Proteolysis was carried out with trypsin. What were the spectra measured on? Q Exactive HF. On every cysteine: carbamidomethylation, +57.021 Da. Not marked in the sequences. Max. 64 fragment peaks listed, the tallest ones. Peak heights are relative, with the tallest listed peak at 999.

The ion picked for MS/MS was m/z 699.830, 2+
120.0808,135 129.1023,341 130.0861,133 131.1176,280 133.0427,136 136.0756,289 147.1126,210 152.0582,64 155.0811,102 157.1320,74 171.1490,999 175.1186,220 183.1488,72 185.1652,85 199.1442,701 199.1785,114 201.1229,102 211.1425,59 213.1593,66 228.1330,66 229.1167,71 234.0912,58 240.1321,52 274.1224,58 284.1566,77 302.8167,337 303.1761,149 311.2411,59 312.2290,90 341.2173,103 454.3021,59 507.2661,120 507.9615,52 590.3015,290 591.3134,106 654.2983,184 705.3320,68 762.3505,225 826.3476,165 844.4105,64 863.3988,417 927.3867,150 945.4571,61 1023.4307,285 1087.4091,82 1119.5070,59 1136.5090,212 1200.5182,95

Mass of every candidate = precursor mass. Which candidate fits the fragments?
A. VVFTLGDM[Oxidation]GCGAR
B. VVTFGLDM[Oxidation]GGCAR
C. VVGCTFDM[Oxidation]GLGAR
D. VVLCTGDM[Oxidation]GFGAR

Result: D, VVLCTGDM[Oxidation]GFGAR. Matched b and y ions stand at 4 for A, 3 for B, 4 for C and 10 for D.

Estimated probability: 99%
Identified fragments:
  171.15 a2
  199.14 b2
  863.40 y9-CH4SO
  590.30 y6-CH4SO
  1023.43 y10-CH4SO
  762.35 y8-CH4SO
  175.12 y1
  1136.51 y11-CH4SO
  654.30 y6
  826.35 y8
  927.39 y9
  303.18 y3
  133.04 imm. C(cam)
  120.08 imm. F
  507.27 y5
  1200.52 y11
  312.23 b3
  1087.41 y10
  705.33 y7-CH4SO